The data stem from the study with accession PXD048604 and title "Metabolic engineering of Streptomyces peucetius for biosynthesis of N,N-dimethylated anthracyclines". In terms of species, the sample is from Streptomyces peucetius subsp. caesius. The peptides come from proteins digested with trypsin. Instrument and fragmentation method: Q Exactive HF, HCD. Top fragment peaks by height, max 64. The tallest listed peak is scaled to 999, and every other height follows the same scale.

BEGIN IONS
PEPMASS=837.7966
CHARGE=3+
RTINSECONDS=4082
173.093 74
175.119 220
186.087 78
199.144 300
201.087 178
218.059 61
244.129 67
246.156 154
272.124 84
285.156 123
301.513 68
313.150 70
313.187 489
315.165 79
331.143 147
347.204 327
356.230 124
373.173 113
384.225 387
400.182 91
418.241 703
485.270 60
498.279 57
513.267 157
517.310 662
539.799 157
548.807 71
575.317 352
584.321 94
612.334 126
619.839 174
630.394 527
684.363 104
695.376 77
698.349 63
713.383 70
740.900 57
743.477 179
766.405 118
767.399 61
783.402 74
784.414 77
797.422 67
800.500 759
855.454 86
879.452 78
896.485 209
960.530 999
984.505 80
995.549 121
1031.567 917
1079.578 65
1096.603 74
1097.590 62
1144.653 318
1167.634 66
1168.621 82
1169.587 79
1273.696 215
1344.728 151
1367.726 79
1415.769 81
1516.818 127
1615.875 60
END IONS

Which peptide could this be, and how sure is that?
  VVNAPTSNIVTAAELAC(cam)GLLVATAR (0.99)

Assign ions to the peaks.
175.119 -> y1, 246.156 -> y2, 347.204 -> y3, 418.241 -> y4, 517.310 -> y5, 630.394 -> y6, 743.477 -> y7, 800.500 -> y8, 960.530 -> y9, 1031.567 -> y10, 1144.653 -> y11, 1273.696 -> y12, 1344.728 -> y13, 1415.769 -> y14, 1516.818 -> y15, 1615.875 -> y16, 199.144 -> b2, 313.187 -> b3, 384.225 -> b4, 783.402 -> b8, 896.485 -> b9, 995.549 -> b10, 1096.603 -> b11, 1167.634 -> b12, 1367.726 -> b14, 879.452 -> b9-NH3, 1079.578 -> b11-NH3, 356.230 -> a4, 173.093 -> internal TA, 186.087 -> internal NA, 201.087 -> internal AE, 218.059 -> internal C(cam)G, 244.129 -> internal TAA, 272.124 -> internal AAE, 285.156 -> internal VNA, 315.165 -> internal SNI, 331.143 -> internal C(cam)GL, 373.173 -> internal TAAE, 400.182 -> internal PTSN, 513.267 -> internal PTSNI, 612.334 -> internal PTSNIV

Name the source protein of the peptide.
D-3-phosphoglycerate dehydrogenase (serA, A0ABY6IC59), residues 92 to 116.

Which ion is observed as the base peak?
m/z 960.530 is labelled y9, which refers to the last 9 residues (CGLLVATAR), charge 1+.